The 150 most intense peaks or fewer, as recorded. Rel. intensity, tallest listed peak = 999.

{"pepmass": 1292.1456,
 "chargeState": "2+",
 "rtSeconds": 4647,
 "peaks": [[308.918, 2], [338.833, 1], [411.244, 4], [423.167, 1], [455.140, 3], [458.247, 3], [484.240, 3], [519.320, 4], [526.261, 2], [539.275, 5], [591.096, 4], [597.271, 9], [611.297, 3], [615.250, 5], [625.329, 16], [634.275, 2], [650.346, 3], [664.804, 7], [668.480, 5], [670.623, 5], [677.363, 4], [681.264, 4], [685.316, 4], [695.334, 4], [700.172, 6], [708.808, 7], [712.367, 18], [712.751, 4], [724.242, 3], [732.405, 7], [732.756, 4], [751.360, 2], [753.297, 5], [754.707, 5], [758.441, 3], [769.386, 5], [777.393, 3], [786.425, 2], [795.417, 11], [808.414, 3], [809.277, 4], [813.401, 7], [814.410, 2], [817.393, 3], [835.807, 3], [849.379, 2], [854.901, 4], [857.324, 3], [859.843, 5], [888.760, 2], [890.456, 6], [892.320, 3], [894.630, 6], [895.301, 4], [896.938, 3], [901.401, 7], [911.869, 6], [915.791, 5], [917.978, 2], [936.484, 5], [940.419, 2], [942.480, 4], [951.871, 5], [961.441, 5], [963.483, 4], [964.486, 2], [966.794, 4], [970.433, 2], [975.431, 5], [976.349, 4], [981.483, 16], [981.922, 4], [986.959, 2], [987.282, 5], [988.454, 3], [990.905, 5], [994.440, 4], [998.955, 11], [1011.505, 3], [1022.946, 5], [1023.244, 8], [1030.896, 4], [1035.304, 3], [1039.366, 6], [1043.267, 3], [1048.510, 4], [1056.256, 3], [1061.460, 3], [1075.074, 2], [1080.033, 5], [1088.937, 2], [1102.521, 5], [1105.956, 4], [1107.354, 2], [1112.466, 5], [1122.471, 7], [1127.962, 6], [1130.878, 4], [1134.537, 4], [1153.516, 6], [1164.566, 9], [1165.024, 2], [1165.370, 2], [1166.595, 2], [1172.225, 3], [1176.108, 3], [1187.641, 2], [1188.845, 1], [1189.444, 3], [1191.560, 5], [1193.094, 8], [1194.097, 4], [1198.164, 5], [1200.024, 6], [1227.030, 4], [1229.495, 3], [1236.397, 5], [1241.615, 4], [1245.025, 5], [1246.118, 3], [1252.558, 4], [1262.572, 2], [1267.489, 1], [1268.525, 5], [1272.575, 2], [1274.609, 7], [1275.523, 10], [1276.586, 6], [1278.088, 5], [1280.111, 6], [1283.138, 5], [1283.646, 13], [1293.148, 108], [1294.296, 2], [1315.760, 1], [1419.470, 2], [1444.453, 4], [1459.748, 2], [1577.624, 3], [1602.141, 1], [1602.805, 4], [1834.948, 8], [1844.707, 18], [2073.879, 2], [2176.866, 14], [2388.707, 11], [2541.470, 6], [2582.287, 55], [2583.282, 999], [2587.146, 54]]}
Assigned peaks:
b5	526.261
b6	625.329
b7-NH3	695.334
b7	712.367
b8	813.401
b8 isotope	814.410
y19++	936.484
b10-H2O	963.483
b10-H2O isotope	964.486
b10	981.483
y24++	1193.094
y25++	1241.615
prec-H2O++	1283.138
prec-NH3++	1283.646
y16	1602.805
prec	2583.282
Proposed sequence: TPNNVVSTPAPSPDASQLASSLSSQK - tentative, 60%
Precursor neutral mass: 2582.277 Da

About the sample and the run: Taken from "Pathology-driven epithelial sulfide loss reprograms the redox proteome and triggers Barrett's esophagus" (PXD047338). organism=Homo sapiens. Sample details: material: esophageal biopsy. Peptides were produced with trypsin as the protease. Measured on timsTOF Pro 2.